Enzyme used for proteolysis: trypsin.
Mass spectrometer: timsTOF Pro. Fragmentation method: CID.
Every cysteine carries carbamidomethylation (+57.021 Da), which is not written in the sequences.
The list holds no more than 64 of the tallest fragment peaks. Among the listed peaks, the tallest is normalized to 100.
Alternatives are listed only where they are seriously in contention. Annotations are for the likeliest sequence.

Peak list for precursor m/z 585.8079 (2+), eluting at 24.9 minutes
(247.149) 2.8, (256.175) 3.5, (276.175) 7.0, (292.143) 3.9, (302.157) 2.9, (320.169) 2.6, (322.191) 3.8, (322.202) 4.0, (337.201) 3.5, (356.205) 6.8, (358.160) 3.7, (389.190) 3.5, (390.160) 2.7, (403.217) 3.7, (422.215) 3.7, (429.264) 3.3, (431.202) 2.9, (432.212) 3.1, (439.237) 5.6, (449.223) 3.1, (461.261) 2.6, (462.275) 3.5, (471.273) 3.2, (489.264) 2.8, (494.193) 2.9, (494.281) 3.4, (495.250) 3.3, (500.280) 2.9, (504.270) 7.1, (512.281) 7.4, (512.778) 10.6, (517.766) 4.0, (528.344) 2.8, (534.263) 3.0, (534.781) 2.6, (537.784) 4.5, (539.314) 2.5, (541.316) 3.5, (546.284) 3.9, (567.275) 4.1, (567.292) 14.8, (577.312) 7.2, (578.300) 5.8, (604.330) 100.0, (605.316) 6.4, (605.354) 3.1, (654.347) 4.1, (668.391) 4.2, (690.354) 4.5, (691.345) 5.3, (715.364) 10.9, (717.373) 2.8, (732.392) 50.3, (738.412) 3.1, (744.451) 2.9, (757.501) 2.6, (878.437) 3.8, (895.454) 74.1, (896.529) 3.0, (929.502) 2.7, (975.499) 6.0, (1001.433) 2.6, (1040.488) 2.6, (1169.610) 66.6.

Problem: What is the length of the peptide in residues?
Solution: Residues: 9.

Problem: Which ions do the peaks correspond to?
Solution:
276.175 → b(2)
322.191 → y(2)
389.190 → int YQP
422.215 → b(3)-NH3
439.237 → b(3)
489.264 → y(4)-H2O
512.281 → y(8) 2+
567.292 → b(4)
577.312 → precursor-NH3 2+
604.330 → y(5)
715.364 → y(6)-NH3
732.392 → y(6)
878.437 → y(7)-NH3
895.454 → y(7)

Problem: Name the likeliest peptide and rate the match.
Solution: {"FKYQPGQFR": "high, 99%"}

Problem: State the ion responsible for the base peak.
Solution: The identity of the m/z 604.330 peak is y(5): the last 5 residues (PGQFR), charge 1+.

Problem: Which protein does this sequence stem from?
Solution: NADH--cytochrome b5 reductase 1 (CBR1, Q9ZNT1), residues 146 to 154 (shared; other genes: 1).

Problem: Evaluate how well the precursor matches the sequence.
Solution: m/z (calc) = 585.8064; error = +2.6 ppm.

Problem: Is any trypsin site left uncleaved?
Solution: Cleavage did not occur after K2; the total is 1.